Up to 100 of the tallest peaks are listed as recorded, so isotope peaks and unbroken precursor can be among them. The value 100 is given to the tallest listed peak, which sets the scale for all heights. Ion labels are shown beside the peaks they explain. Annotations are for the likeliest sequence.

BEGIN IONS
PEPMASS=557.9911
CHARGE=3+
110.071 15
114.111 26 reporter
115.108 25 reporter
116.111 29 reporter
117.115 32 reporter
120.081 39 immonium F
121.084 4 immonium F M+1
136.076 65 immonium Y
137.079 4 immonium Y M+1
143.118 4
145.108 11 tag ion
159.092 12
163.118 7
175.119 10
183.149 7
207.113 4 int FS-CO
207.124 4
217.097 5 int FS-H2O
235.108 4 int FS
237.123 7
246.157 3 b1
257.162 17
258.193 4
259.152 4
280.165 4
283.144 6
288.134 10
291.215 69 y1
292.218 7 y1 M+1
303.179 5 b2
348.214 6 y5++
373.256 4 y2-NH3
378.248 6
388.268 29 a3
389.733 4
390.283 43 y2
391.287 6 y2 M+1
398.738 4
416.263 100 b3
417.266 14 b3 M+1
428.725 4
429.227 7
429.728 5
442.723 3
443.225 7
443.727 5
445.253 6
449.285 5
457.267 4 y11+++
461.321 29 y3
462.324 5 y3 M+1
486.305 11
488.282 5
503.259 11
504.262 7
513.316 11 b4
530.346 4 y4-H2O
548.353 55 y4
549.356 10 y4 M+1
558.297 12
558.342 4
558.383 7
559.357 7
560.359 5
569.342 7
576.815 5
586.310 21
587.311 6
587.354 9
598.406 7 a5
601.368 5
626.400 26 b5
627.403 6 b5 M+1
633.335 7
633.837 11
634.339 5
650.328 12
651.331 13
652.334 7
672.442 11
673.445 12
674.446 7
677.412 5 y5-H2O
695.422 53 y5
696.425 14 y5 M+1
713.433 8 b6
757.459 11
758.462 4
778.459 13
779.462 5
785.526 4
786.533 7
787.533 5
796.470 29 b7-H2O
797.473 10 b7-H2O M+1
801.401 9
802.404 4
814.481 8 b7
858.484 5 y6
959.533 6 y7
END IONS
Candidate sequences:
1. (itraq4)-TGLPLSTYFSAVK(itraq4) 50%
2. (itraq4)-TGLPISTYFSAVK(itraq4) 50%

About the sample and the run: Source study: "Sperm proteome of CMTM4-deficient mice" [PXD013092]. The sample material stems from Mus musculus. Experimental condition: material: sperm; itraq mix: Cmtm4 knockout and wild type. Protein digestion was performed with trypsin. Which instrument? Q Exactive.